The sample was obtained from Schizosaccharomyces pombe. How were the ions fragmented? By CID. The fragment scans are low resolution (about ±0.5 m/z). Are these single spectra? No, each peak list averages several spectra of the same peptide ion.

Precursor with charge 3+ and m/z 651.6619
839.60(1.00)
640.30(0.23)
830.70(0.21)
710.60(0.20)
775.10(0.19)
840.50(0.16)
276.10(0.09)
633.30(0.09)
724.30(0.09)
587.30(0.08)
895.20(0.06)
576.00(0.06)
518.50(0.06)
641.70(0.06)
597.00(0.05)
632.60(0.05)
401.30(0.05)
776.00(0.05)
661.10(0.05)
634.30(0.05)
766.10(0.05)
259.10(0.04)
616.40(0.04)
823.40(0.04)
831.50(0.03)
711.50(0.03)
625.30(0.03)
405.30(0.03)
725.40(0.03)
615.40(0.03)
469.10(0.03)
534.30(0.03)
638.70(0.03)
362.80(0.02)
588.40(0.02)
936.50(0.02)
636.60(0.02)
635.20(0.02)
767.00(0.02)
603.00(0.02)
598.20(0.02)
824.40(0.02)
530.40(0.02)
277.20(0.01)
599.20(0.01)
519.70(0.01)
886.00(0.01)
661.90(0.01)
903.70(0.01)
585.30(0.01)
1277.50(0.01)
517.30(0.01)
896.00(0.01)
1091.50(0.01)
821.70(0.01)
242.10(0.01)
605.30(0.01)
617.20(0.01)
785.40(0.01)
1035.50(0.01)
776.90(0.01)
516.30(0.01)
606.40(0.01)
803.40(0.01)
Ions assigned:
* 259.10 = b2-NH3
* 276.10 = b2
* 362.80 = y6++
* 401.30 = y3
* 405.30 = b3
* 518.50 = y9++
* 534.30 = b4
* 576.00 = y10++
* 587.30 = y5
* 588.40 = y5 M+1
* 632.60 = y11++
* 633.30 = b5
* 634.30 = b5 M+1
* 661.10 = y12++
* 710.60 = y13++
* 724.30 = y6
* 725.40 = y6 M+1
* 766.10 = y14-H2O++
* 775.10 = y14++
* 823.40 = y7
* 824.40 = y7 M+1
* 830.70 = y15-H2O++
* 839.60 = y15++
* 936.50 = y8
Top hit: FQEEVGLDVLVHGEPER
Probability correct: 0.99
Also possible: none in contention
Source protein: Probable 5-methyltetrahydropteroyltriglutamate--homocysteine methyltransferase (met26, Q9UT19)
Position in protein: 482-498
Organism: Schizosaccharomyces pombe